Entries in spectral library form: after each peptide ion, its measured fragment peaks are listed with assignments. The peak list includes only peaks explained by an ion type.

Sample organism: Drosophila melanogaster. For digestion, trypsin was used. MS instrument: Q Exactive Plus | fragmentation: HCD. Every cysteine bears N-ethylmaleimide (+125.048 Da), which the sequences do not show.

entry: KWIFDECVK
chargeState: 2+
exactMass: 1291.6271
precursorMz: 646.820
m/z          intensité    attribution
======================================
101.108      7.2          a1
102.055      10.6         imm(E)
120.081      28.0         imm(F)
129.103      100.0        y1-H2O
130.086      18.6         y1-NH3
147.113      29.8         y1
159.092      16.9         imm(W)
298.155      19.6         b2-NH3
315.182      6.6          b2
428.266      3.6          b3
474.237      7.6          y3
603.280      9.4          y4
638.309      8.4          p-NH3^2
718.307      6.8          y5
865.375      28.5         y6
978.460      38.0         y7
1146.526     3.5          b8
1164.539     32.2         y8
Confidence: firm, 99%